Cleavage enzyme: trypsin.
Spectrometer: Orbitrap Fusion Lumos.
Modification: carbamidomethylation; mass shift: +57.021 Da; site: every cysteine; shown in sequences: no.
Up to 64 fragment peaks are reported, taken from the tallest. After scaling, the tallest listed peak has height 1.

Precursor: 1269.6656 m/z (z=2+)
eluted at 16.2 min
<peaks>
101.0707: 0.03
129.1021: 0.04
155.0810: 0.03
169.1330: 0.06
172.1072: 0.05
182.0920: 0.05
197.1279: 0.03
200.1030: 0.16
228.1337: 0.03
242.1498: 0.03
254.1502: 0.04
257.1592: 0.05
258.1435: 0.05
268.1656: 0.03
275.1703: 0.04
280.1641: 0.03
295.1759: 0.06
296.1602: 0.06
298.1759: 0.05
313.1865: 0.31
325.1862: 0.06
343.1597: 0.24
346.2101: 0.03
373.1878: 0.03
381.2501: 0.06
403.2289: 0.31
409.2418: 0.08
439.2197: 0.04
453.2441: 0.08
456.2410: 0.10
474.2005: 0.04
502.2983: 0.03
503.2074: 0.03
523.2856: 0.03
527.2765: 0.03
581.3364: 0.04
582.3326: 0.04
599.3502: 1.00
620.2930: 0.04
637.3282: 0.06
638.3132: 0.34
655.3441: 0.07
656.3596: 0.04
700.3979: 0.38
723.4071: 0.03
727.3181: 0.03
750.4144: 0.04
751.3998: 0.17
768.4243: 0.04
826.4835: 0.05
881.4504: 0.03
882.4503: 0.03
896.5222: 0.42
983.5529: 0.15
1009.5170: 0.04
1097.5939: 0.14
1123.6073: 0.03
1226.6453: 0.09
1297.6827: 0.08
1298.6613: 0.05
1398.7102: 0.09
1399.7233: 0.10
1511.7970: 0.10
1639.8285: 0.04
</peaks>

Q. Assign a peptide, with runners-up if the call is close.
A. QAIINDLMQLTAENSPVTPVGAQK 0.99

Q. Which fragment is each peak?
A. 101.0707 [a1], 129.1021 [y1-H2O], 169.1330 [internal PV-CO], 172.1072 [a2], 182.0920 [b2-H2O], 197.1279 [internal PV], 200.1030 [b2], 228.1337 [internal IN], 242.1498 [internal QL], 254.1502 [internal PVG], 257.1592 [y2-H2O], 258.1435 [y2-NH3], 275.1703 [y2], 280.1641 [internal PVT-H2O], 295.1759 [b3-H2O], 296.1602 [b3-NH3], 298.1759 [internal PVT], 313.1865 [b3], 325.1862 [internal PVGA], 343.1597 [internal IND], 346.2101 [y3], 373.1878 [internal LMQ], 403.2289 [y4], 409.2418 [b4-NH3], 453.2441 [internal PVGAQ], 474.2005 [internal NDLM], 502.2983 [y5], 523.2856 [b5-NH3], 599.3502 [y6], 637.3282 [b6-H2O], 638.3132 [b6-NH3], 655.3441 [b6], 700.3979 [y7], 750.4144 [b7-H2O], 751.3998 [b7-NH3], 768.4243 [b7], 881.4504 [b8-H2O], 882.4503 [b8-H2O iso1], 896.5222 [y9], 983.5529 [y10], 1009.5170 [b9-H2O], 1097.5939 [y11], 1226.6453 [y12], 1297.6827 [y13], 1398.7102 [y14], 1399.7233 [y14 iso1], 1511.7970 [y15]

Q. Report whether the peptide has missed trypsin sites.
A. Missed sites: 0.